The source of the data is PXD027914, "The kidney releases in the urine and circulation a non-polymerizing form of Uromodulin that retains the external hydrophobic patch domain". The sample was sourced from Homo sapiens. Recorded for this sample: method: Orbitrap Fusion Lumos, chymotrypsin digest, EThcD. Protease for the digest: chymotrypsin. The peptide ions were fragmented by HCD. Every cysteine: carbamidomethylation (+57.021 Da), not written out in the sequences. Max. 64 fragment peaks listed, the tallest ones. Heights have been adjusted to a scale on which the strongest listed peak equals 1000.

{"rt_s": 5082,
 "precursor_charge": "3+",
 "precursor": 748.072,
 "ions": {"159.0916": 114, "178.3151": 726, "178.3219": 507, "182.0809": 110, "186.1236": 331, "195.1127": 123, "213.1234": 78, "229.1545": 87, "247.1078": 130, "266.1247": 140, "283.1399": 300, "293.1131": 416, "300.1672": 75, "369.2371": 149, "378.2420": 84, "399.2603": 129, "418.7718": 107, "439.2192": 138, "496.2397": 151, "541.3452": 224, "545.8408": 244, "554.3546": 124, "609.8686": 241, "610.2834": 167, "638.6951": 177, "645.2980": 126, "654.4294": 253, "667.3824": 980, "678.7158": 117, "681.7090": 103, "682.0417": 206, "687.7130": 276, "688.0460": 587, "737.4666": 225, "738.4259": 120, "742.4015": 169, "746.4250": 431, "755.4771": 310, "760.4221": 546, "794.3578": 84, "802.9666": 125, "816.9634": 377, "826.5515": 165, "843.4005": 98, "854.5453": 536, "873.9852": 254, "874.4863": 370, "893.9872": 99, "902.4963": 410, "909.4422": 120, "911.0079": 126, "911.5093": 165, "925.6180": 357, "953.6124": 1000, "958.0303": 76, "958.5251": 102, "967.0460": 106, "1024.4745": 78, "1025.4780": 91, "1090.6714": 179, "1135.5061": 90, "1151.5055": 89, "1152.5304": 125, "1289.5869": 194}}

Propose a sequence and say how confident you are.
RVVSVLTVVHQDWLNGKEY
How sure: 0.99

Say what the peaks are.
159.0916 [imm W] | 182.0809 [y1] | 186.1236 [GK internal] | 266.1247 [HQ internal] | 293.1131 [y2-H2O] | 300.1672 [NGK internal] | 369.2371 [b7-H2O²⁺] | 378.2420 [b7²⁺] | 399.2603 [VSVL internal] | 418.7718 [b8-H2O²⁺] | 439.2192 [y3] | 496.2397 [y4] | 541.3452 [b5] | 545.8408 [b10²⁺] | 609.8686 [b11²⁺] | 610.2834 [y5] | 645.2980 [y10²⁺] | 654.4294 [b6] | 667.3824 [b12²⁺] | 737.4666 [b7-H2O] | 742.4015 [prec-NH3³⁺] | 755.4771 [b7] | 760.4221 [b13²⁺] | 816.9634 [b14²⁺] | 826.5515 [a8] | 854.5453 [b8] | 873.9852 [b15²⁺] | 874.4863 [b15²⁺ M+1] | 893.9872 [b16-NH3²⁺] | 902.4963 [b16²⁺] | 909.4422 [y7] | 925.6180 [a9] | 953.6124 [b9] | 958.0303 [b17-NH3²⁺] | 958.5251 [b17-NH3²⁺ M+1] | 1024.4745 [y8] | 1025.4780 [y8 M+1] | 1090.6714 [b10] | 1135.5061 [y9-NH3] | 1152.5304 [y9] | 1289.5869 [y10]

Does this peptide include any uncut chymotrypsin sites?
3; cleavage was missed after L6, W13 and L14.

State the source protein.
Immunoglobulin heavy constant gamma 2 (IGHG2, P01859), residues 180 to 198.

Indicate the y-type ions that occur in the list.
y1, y3, y4, y5, y7, y8, y9 and y10.

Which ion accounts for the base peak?
That's b9 at m/z 953.6124, in other words the first 9 residues (RVVSVLTVV), charge 1+.